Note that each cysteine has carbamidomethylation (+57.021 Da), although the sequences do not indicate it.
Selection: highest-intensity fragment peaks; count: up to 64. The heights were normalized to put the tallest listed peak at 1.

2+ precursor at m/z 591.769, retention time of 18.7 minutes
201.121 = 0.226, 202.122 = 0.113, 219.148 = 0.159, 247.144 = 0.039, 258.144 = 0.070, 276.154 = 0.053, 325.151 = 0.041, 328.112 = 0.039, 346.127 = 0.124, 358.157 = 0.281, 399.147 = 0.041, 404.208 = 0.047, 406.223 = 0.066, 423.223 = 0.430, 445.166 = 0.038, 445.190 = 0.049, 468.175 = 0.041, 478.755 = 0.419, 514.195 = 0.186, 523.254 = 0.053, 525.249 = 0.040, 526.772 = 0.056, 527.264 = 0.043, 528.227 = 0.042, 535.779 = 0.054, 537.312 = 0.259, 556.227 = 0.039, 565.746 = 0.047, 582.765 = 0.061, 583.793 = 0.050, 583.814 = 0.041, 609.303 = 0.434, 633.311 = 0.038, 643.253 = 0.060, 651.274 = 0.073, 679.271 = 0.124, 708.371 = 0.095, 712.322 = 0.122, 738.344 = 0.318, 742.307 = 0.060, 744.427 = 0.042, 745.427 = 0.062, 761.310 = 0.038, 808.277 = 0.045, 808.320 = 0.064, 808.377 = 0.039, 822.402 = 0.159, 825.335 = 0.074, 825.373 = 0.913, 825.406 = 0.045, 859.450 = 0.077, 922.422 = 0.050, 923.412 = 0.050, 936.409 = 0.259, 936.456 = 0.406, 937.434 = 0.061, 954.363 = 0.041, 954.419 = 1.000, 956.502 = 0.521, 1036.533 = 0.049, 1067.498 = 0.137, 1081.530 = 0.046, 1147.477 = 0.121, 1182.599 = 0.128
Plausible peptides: {"DLESEWFEK": 0.99}
Mods: none
Calculated mass: 1181.5241 Da
Share of listed intensity explained: 49%
Neutral mass: 1181.523 Da
Stretches of unproven order: E8-K9
Matched peaks: y7 (954.419) | y6 (825.373) | y4 (609.303) | y3 (423.223) | y5 (738.344) | b3 (358.157) | y7-18 (936.409) | a2 (201.121) | y8 (1067.498) | y2-18 (258.144) | parent-18^2 (582.765) | b6-18 (742.307) | y2 (276.154) | b4 (445.190) | y8-18^2 (525.249) | b5-18 (556.227)

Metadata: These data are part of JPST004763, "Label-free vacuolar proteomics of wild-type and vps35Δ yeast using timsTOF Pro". Derived from Saccharomyces cerevisiae. The sample: strain: BY4741; material: isolated vacuoles; genotype: vps35 deletion; time: stationary phase. The peptides come from proteins digested with trypsin. Which instrument? timsTOF Pro.